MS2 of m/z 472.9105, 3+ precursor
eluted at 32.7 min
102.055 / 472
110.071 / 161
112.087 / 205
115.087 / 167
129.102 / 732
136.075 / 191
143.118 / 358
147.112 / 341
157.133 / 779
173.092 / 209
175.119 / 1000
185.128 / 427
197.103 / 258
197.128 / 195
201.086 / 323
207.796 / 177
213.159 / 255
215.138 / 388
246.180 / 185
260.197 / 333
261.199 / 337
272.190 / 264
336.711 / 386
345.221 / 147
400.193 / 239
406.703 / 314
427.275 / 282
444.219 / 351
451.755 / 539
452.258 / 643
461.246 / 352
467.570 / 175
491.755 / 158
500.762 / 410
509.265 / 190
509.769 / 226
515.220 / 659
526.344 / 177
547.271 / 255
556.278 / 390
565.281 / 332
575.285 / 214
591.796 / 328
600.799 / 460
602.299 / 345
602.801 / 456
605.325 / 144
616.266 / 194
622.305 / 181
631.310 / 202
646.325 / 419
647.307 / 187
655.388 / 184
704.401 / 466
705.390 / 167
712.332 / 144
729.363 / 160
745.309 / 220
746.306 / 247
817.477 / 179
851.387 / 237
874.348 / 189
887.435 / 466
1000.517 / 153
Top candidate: GRADDTEEVIRR
Reliability: almost certain, 99%
Explained intensity: 33% | Cleavages seen: 7 of 11 | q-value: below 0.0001 | From protein: Adenylate kinase (adk, A0A9R0NRA5) | Organism: Amycolatopsis mediterranei
Ions assigned: E immonium (102.055), R-NH3 immonium (112.087), y(1) (175.119), b(2)-NH3 (197.103), y(4)^2 (272.190), y(5)^2 (336.711), b(4) (400.193), y(3)-NH3 (427.275), y(7)^2 (451.755), y(8)^2 (509.265), y(8)^2 13C (509.769), b(5) (515.220), y(4)-NH3 (526.344), y(10)^2 (602.299), y(10)^2 13C (602.801), b(6) (616.266), y(5)-NH3 (655.388), b(7) (745.309), b(8) (874.348)

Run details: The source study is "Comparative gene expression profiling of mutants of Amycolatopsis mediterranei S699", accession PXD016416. The sample was prepared from Amycolatopsis mediterranei S699. Cells lysed in SDS/DTT buffer with heat-freeze cycles and bead beating, acetone/TCA precipitation, trypsin digestion (in-solution or in-gel), nanoLC C18 reversed-phase with data-dependent MS/MS on an Orbitrap. Sample conditions: material: cells. Protein cleavage by trypsin. The instrument used was Q Exactive.